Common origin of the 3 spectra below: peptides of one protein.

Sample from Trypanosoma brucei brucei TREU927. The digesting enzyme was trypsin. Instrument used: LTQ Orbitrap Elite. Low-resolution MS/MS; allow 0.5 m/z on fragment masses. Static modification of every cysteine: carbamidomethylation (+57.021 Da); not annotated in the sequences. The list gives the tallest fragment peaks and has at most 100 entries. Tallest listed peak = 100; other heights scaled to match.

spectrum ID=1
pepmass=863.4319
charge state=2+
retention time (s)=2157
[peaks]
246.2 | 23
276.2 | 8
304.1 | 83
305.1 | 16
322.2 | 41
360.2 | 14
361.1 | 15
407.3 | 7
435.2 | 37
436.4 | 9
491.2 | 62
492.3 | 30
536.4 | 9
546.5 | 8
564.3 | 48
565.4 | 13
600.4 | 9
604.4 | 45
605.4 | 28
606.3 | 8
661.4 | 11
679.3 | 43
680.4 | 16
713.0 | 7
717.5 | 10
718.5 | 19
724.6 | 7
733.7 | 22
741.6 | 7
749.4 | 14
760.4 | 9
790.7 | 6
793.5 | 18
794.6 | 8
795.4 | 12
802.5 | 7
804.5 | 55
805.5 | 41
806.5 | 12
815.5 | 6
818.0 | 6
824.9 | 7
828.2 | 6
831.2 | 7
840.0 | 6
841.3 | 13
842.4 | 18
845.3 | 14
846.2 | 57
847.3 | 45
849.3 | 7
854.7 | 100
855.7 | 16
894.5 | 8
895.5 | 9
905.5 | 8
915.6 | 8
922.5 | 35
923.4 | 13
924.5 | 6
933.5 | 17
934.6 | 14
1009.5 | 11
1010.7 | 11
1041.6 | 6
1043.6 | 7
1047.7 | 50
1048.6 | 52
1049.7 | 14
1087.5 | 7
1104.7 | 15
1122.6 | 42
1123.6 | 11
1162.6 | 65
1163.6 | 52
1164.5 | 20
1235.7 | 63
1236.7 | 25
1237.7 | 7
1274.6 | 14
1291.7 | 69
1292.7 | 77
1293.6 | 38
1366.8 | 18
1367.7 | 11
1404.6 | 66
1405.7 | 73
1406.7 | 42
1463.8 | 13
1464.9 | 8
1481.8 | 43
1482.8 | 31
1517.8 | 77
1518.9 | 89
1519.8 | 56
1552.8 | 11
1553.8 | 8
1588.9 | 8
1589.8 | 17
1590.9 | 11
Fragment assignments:
  246.2 y2
  360.2 y3
  491.2 y4
  604.4 y5
  717.5 y6
  804.5 y7
  933.5 y8
  1047.7 y9
  1162.6 y10
  1291.7 y11
  1404.6 y12
  1517.8 y13
  1588.9 y14
  322.2 b3
  435.2 b4
  564.3 b5
  679.3 b6
  793.5 b7
  922.5 b8
  1009.5 b9
  1122.6 b10
  1235.7 b11
  1366.8 b12
  915.6 y8-H2O
  1274.6 y11-NH3
  304.1 b3-H2O
  546.5 b5-H2O
  661.4 b6-H2O
  905.5 b8-NH3
  1104.7 b10-H2O
  1463.8 b13-NH3
  407.3 a4
  536.4 a5
  894.5 a8
  854.7 precursor-H2O²⁺
  436.4 b4 13C
  565.4 b5 13C
  680.4 b6 13C
  794.6 b7 13C
  923.4 b8 13C
  1123.6 b10 13C
  1163.6 y10 13C
  1236.7 b11 13C
  1367.7 b12 13C
  1405.7 y12 13C
  1464.9 b13-NH3 13C
  1518.9 y13 13C
Candidates, best first: {"HALLEDNESLIMNAR": "99%"}

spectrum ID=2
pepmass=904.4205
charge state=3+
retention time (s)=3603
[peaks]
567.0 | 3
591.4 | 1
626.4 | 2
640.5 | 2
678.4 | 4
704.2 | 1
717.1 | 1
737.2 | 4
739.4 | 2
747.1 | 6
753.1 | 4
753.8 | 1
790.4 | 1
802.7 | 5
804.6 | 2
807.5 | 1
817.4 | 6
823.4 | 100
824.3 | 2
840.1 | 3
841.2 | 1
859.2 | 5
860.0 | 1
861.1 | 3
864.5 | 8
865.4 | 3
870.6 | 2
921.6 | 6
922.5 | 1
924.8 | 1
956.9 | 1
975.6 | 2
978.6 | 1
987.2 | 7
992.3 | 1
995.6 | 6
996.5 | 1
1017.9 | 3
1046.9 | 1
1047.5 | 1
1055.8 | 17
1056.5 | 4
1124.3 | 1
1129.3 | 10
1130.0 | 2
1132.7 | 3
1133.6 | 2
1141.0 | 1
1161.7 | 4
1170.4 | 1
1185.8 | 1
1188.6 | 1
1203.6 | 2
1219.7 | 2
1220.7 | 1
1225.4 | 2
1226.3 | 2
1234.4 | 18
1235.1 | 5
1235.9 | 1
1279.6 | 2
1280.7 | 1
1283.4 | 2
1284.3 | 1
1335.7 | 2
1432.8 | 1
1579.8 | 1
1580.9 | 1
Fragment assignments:
  678.4 y8
  864.5 y10
  995.6 y11
  1132.7 y12
  567.0 y12²⁺
  1279.6 y13
  747.1 y15²⁺
  840.1 y17²⁺
  921.6 y18²⁺
  987.2 y19²⁺
  1055.8 y20²⁺
  1129.3 y21²⁺
  1234.4 y23²⁺
  823.4 y23³⁺
  861.1 y24³⁺
  859.2 b14²⁺
  1017.9 b17²⁺
  1161.7 b21²⁺
  1283.4 b24²⁺
  865.4 y10 13C
  996.5 y11 13C
  1133.6 y12 13C
  1280.7 y13 13C
Candidates, best first: {"MLPIFHMYADNVFHMGESGSGTAAK": "99%"}

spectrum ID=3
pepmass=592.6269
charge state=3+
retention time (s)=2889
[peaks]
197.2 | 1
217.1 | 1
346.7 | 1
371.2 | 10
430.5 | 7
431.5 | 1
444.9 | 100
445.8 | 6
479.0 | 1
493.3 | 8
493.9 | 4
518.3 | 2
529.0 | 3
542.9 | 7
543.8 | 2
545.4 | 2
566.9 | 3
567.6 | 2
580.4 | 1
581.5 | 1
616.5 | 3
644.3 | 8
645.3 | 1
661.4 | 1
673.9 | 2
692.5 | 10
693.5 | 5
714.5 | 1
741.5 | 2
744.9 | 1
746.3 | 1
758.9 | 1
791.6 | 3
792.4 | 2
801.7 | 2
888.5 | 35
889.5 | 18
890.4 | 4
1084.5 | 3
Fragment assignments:
  430.5 y4
  545.4 y5
  692.5 y6
  791.6 y7
  518.3 y9²⁺
  566.9 y10²⁺
  644.3 b6
  371.2 b7²⁺
  493.3 b9²⁺
  1084.5 b10
  542.9 b10²⁺
  616.5 b11²⁺
  444.9 b8²⁺ or y8²⁺
  888.5 b8 or y8
  431.5 y4 13C
  645.3 b6 13C
  693.5 y6 13C
Candidates, best first: {"RGGEDEPFPVFDAALR": "99%"}

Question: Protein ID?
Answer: Dehydrogenase-like protein (Tb03.27F10.410, Q57WY0).

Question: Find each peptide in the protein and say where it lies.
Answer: HALLEDNESLIMNAR (90-104), MLPIFHMYADNVFHMGESGSGTAAK (165-189), RGGEDEPFPVFDAALR (277-292).

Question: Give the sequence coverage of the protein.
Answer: They cover 15% of the protein, 56 of its 370 residues.